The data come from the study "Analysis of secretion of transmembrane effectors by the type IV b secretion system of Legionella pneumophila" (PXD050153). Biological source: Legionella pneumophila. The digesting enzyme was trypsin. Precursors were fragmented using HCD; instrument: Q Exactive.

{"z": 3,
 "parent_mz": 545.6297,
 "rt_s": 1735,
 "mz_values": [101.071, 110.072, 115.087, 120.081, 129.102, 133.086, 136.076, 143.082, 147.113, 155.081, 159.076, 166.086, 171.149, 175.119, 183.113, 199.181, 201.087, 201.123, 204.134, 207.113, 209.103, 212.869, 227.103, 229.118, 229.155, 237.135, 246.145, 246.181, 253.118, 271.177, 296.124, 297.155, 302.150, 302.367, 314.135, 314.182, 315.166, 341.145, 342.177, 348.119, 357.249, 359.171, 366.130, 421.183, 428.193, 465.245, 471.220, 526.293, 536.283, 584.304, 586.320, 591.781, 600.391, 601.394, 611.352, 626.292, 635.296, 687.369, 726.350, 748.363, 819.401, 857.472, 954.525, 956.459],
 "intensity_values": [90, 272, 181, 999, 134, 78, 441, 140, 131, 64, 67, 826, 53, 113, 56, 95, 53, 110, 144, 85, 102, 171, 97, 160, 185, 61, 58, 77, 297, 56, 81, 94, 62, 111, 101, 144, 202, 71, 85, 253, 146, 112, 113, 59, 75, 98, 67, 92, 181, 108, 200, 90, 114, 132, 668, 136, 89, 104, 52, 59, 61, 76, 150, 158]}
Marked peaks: 147.113 (y1) | 246.181 (y2) | 586.320 (y5) | 687.369 (y6) | 857.472 (y8) | 954.525 (y9) | 526.293 (y10(2+)) | 143.082 (b2) | 342.177 (b4) | 471.220 (b5) | 584.304 (b6) | 129.102 (y1-H2O) | 229.155 (y2-NH3) | 115.087 (a2) | 314.182 (a4) | 101.071 (imm Q)
Proposed peptides:
1. AAQAELPPGITPQDVK (prob. 0.99)
Modified residues: none
Share of listed intensity explained: 20%
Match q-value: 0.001
Neutral mass: 1633.867 Da